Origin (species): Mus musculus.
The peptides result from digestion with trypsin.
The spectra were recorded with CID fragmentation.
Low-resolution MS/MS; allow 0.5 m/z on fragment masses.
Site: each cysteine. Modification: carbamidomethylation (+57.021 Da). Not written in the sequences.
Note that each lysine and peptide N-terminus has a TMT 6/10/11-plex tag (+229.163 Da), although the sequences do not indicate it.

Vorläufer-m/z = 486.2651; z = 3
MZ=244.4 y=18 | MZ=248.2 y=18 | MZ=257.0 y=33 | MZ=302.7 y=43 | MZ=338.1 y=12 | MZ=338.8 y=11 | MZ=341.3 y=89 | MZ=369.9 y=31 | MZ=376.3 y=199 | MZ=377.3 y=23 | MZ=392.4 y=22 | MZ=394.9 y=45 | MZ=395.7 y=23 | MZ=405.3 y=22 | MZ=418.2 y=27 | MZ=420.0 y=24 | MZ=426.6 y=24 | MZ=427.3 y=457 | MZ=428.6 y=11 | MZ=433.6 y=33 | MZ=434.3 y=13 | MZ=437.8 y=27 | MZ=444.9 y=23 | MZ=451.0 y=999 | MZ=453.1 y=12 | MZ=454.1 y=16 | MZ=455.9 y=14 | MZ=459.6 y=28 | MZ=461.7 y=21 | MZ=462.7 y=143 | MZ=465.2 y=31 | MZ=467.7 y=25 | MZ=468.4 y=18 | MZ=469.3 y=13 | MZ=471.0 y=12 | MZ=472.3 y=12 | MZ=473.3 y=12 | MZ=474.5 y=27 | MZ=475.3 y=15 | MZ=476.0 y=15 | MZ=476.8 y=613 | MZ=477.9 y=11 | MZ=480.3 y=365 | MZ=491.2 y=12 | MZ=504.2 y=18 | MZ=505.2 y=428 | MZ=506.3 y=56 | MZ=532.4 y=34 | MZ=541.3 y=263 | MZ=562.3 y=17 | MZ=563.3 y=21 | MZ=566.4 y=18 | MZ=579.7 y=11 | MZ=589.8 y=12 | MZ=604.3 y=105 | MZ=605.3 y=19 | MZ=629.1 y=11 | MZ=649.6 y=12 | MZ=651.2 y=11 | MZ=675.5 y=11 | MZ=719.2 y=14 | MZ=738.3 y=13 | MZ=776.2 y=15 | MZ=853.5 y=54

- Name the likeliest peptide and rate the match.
  HAGADGDVEK (confidence 0.99)

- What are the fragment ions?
  476.8  b8^2+
427.3  b7^2+
505.2  y2
480.3  p-H2O^3+
541.3  b9^2+
376.3  y1
604.3  y3
341.3  b5^2+
506.3  y2 isotope
853.5  b7
302.7  y3^2+
369.9  b6^2+
377.3  y1 isotope
605.3  y3 isotope

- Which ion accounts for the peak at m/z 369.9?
  At m/z 369.9: b6^2+, corresponding to the first 6 residues (HAGADG), charge 2+.

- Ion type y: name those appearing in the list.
  y1, y2 and y3.

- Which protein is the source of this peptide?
  E3 ubiquitin-protein ligase RBBP6 (Rbbp6, P97868), residues 1750 to 1759.

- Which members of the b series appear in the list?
  b5, b6, b7, b8 and b9.